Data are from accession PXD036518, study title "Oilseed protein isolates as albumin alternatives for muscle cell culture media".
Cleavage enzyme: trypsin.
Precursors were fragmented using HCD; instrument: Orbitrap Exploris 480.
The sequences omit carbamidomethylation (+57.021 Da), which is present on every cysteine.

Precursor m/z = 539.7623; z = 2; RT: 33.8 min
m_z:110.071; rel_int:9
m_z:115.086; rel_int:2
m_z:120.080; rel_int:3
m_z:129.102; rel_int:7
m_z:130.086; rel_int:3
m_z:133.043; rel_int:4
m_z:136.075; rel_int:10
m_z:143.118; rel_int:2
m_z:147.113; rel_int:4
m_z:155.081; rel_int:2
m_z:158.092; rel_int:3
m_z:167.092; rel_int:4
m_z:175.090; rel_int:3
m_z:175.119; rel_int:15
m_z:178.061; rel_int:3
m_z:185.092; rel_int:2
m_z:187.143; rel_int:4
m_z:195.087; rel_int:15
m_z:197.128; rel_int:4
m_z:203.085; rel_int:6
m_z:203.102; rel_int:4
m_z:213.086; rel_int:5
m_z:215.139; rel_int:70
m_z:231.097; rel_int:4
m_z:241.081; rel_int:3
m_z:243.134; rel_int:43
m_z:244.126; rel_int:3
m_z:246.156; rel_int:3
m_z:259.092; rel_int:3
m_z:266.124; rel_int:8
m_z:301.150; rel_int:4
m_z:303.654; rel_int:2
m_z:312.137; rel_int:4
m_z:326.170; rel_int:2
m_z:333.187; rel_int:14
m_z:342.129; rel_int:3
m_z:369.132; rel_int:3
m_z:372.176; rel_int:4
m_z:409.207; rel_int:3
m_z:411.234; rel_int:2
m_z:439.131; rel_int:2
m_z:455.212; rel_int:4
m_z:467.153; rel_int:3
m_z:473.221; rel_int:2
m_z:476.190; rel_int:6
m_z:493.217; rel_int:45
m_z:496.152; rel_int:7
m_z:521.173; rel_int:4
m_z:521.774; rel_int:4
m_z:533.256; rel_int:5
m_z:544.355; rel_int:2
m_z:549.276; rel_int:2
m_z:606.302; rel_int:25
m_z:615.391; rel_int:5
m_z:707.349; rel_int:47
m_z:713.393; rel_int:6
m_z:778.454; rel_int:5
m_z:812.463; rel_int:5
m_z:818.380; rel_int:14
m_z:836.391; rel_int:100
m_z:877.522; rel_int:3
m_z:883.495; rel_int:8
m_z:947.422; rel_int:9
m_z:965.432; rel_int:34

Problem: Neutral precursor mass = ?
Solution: In daltons, 1077.510, from (m/z − 1.00728) × 2.

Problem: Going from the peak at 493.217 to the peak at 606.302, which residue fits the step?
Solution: The interval measures 113.085 and matches leucine or isoleucine (L/I), residue mass 113.084.

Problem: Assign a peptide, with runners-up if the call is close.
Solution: LEETICSAR
Certainty: high

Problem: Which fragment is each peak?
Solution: 133.043 immonium C(cam) | 158.092 y1-NH3 | 175.119 y1 | 203.102 ET-CO internal | 213.086 ET-H2O internal | 215.139 a2 | 231.097 ET internal | 241.081 EE-H2O internal | 243.134 b2 | 246.156 y2 | 259.092 EE internal | 303.654 y5^2 | 333.187 y3 | 372.176 b3 | 455.212 b4-H2O | 473.221 b4 | 476.190 y4-NH3 | 493.217 y4 | 606.302 y5 | 707.349 y6 | 818.380 y7-H2O | 836.391 y7 | 947.422 y8-H2O | 965.432 y8

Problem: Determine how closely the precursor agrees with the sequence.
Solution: Theory gives m/z 539.7635; the error is then -2.2 ppm.

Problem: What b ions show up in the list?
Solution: b2, b3 and b4.

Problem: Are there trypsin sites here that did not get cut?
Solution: Zero missed sites.

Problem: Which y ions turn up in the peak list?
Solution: y1, y2, y3, y4, y5, y6, y7 and y8.